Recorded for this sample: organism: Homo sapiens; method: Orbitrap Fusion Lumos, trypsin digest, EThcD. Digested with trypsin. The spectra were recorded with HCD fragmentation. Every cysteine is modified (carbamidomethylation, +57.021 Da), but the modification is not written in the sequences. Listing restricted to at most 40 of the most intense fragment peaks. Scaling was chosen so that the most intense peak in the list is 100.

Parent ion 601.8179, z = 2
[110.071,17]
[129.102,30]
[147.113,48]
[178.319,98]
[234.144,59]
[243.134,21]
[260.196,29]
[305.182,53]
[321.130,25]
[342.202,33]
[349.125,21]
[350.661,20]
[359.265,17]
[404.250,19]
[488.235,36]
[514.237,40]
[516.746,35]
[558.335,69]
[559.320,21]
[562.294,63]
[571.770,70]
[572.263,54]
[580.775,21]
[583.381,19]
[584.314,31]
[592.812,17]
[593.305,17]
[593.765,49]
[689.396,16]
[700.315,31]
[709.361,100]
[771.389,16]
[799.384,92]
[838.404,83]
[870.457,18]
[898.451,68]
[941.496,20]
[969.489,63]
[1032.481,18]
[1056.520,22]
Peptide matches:
1. NRQDWVVASK	99%
Modified residues: none; Formula: C52H83N17O16; Monoisotopic mass: 1201.6204 Da; Bond coverage: 6 of 9
Marked peaks: y1+ +K = 147.113 | y2+ +S = 234.144 | y3+ +A = 305.182 | y4+ +V = 404.250 | y6+ +WV = 689.396 | b4+ = 514.237 | b5+ +W = 700.315 | b5++ = 350.661 | b6+ +V = 799.384 | b7+ +V = 898.451 | b8+ +A = 969.489 | b9+ +S = 1056.520 | y1-H2O+ = 129.102 | a6+ = 771.389 | a7+ = 870.457 | a8+ = 941.496 | precursor-H2O++ = 592.812 | precursor-NH3++ = 593.305